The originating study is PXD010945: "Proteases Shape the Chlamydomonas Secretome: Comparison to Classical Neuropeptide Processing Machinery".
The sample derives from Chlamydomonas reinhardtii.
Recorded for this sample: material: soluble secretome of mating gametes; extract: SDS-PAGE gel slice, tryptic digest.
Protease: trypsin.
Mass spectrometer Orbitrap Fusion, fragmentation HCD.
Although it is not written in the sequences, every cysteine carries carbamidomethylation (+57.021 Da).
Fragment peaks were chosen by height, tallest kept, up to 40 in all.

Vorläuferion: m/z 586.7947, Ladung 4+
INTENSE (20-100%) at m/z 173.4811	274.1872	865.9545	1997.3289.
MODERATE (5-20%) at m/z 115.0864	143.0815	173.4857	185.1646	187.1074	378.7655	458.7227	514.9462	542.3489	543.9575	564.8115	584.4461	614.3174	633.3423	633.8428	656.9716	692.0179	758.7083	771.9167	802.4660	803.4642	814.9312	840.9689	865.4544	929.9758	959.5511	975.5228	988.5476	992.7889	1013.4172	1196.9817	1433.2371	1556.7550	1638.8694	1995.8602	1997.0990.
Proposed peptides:
- AAEDVETSYIHFRPIPEDVR (fairly high, 90%)
Modifications: none
Formula: C104H158N28O34
Error: +0.1 ppm
Share of listed intensity explained: 31%
Bond coverage: 7 of 19
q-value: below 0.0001
Protein: Maf-like protein (CHLRE_12g514800v5, A0A2K3D3R1)
Position in protein: 154-173
Stretches of unproven order: E3-V5, S8-I10, F12-D18, V19-R20
Fragment annotation: 274.1872 y2 | 564.8115 y9(2+) | 633.3423 y10(2+) | 814.9312 y13(2+) | 865.4544 y14(2+) | 929.9758 y15(2+) | 143.0815 b2 | 115.0864 a2 | 633.8428 y10(2+) isotope | 865.9545 y14(2+) isotope